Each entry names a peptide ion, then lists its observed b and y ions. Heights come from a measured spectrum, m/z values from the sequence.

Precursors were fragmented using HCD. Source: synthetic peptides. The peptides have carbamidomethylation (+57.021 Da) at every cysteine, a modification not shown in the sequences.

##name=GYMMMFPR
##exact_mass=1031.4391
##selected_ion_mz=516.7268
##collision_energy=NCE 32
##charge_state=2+
175.119	70 y1
221.092	330 b2
272.172	160 y2
341.164	10 y5^2+
352.133	180 b3
406.684	20 y6^2+
419.240	290 y3
483.173	10 b4
550.281	779 y4
681.321	999 y5
812.362	769 y6

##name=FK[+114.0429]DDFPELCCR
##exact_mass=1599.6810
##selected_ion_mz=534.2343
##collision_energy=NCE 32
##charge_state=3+
175.119	90 y1
248.094	70 y3^2+
304.636	60 y4^2+
335.150	120 y2
390.214	70 b2
417.683	490 y6^2+
495.180	699 y3
505.241	50 b3
608.264	999 y4
620.267	210 b4
737.307	699 y5
767.336	709 b5
834.360	410 y6
993.431	120 b7

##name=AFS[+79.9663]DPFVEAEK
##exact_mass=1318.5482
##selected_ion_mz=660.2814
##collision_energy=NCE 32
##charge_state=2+
147.113	370 y1
219.113	260 b2
347.193	160 y3
410.216	230 y7^2+
476.235	220 y4
575.304	170 y5
722.372	110 y6
819.425	999 y7
934.452	160 y8
1101.450	140 y9

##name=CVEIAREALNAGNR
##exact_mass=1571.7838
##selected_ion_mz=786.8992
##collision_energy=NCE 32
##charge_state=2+
175.119	629 y1
260.106	460 b2
346.183	60 y3
389.149	739 b3
417.220	180 y4
502.233	150 b4
531.263	230 y5
536.286	50 y10^2+
592.828	999 y11^2+
644.347	180 y6
706.884	70 y13^2+
715.385	370 y7
729.371	90 b6
844.427	430 y8
858.414	200 b7
929.451	180 b8
1042.535	230 b9
1156.578	290 b10
1227.615	170 b11
1284.636	70 b12
1398.679	360 b13

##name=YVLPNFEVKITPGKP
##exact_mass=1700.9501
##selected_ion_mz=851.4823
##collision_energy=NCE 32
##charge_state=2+
116.071	90 y1
244.166	50 y2
263.139	999 b2
301.187	30 y3
376.223	70 b3
398.240	240 y4
499.287	90 y5
612.372	20 y6
615.348	70 y11^2+
663.874	340 y12^2+
720.417	110 y13^2+
734.387	20 b6
740.466	80 y7
839.535	60 y8
968.578	70 y9
1115.646	90 y10
1203.677	20 b10
1229.689	60 y11
1304.725	40 b11
1326.742	400 y12
1439.826	40 y13

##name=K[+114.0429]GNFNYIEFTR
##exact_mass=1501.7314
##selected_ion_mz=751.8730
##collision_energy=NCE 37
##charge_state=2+
175.119	789 y1
276.167	220 y2
300.167	250 b2
414.210	300 b3
423.235	609 y3
552.278	869 y4
665.362	859 y5
828.425	889 y6
942.468	969 y7
1089.536	879 y8
1203.579	789 y9
1260.601	999 y10

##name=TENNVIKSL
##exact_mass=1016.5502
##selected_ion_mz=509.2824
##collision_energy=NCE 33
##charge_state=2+
132.102	210 y1
219.134	370 y2
231.098	779 b2
345.140	120 b3
347.229	999 y3
459.183	180 b4
460.313	639 y4
558.252	250 b5
559.381	200 y5
671.336	30 b6
673.424	150 y6
787.467	460 y7
886.463	60 b8
916.510	40 y8

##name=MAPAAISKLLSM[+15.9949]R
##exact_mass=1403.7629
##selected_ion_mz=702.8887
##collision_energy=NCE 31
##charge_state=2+
175.119	30 y1
203.085	50 b2
300.138	30 b3
371.175	30 b4
409.186	40 y3
442.212	80 b5
482.286	10 y8^2+
517.805	50 y9^2+
522.270	30 y4
553.324	20 y10^2+
555.296	40 b6
601.850	999 y11^2+
635.354	60 y5
637.368	90 y12^2+
763.449	40 y6
850.482	160 y7
883.507	20 b9
963.566	80 y8
1034.603	40 y9
1105.640	20 y10
1202.693	50 y11

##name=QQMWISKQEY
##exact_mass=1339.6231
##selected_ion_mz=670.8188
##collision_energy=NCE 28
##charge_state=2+
182.081	370 y1
257.124	440 b2
311.124	50 y2
388.165	220 b3
439.182	160 y3
451.731	10 b7^2+
477.240	40 y7^2+
515.761	30 b8^2+
542.760	10 y8^2+
567.277	290 y4
574.244	90 b4
580.282	110 b9^2+
654.309	999 y5
687.328	70 b5
767.393	679 y6
902.455	70 b7
953.473	450 y7
1030.514	50 b8
1084.513	330 y8
1159.556	20 b9
1212.572	10 y9

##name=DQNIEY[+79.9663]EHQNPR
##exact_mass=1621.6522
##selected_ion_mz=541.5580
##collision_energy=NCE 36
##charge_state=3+
175.119	250 y1
244.093	729 b2
272.172	999 y2
326.170	370 y5^2+
358.136	240 b3
386.215	679 y3
512.206	849 y7^2+
514.273	859 y4
576.727	669 y8^2+
633.269	440 y9^2+
651.332	689 y5
780.375	350 y6
1023.404	390 y7
1152.447	380 y8

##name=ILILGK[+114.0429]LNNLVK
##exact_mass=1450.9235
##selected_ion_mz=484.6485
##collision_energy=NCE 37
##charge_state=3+
147.113	380 y1
227.175	999 b2
246.181	220 y2
340.259	100 b3
359.265	110 y3
471.790	110 y7^2+
473.308	160 y4
556.843	100 y9^2+
587.351	420 y5
700.435	639 y6
942.573	260 y7
999.595	679 y8
1112.679	230 y9

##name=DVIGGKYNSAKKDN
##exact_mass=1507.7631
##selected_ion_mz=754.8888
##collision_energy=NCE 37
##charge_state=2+
133.061	40 y1
215.103	999 b2
248.088	70 y2
328.187	130 b3
376.183	609 y3
385.208	70 b4
442.230	50 b5
470.230	30 y8^2+
504.278	280 y4
534.278	100 y9^2+
562.788	70 y10^2+
570.325	40 b6
575.315	100 y5
591.299	290 y11^2+
631.349	80 b12^2+
647.841	200 y12^2+
662.347	170 y6
688.862	120 b13^2+
697.375	50 y13^2+
733.388	100 b7
776.390	170 y7
847.431	40 b8
939.453	240 y8
1005.500	30 b10
1067.548	70 y9
1124.569	60 y10
1133.595	30 b11
1181.591	330 y11
1294.675	60 y12

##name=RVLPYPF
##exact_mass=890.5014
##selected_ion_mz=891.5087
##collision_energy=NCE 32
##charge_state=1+
256.177	80 b2
263.139	999 y2
369.261	310 b3
426.202	70 y3
523.255	240 y4
629.377	220 b5
636.339	100 y5
726.430	90 b6